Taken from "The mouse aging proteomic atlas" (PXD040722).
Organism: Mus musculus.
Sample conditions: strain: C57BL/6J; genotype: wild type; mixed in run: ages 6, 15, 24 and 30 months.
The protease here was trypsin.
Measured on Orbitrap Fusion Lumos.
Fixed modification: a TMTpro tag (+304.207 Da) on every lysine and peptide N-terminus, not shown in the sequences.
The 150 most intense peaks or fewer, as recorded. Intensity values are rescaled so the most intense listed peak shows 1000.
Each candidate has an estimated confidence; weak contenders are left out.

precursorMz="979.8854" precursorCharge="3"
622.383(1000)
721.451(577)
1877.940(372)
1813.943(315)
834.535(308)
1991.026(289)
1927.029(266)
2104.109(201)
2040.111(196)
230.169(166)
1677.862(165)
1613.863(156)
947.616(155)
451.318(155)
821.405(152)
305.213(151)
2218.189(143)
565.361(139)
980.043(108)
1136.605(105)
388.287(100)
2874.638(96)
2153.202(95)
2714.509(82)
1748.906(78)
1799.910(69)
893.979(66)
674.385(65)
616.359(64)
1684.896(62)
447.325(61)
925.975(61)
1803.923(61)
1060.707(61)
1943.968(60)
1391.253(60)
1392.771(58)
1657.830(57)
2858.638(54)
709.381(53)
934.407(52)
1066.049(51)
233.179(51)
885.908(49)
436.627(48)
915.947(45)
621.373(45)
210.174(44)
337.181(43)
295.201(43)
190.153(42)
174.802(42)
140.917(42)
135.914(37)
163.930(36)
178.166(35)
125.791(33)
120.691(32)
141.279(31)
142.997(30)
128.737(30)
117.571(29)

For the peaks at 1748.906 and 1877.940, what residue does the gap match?
Delta = 129.034; match: glutamate (E) (residue mass 129.043).

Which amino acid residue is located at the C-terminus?
K (lysine).

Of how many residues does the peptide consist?
Peptide length = 18 residues.

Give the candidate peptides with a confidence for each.
1) M(+15.99)IDKYASEDAELLLVGNK [almost certain, 99%]

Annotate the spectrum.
{"305.21": "tag ion", "451.32": "y1", "565.36": "y2", "616.36": "b3-64", "622.38": "y3", "721.45": "y4", "834.54": "y5", "947.62": "y6", "1060.71": "y7", "1613.86": "b9-64", "1677.86": "b9", "1684.90": "b10-64", "1748.91": "b10", "1813.94": "b11-64", "1877.94": "b11", "1927.03": "b12-64", "1991.03": "b12", "2040.11": "b13-64", "2104.11": "b13", "2153.20": "b14-64"}

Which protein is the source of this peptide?
Ras-related protein Rab-12 (Rab12, P35283), residues 138 to 155.

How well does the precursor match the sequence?
m/z (calc) = 979.8856; error = -0.2 ppm.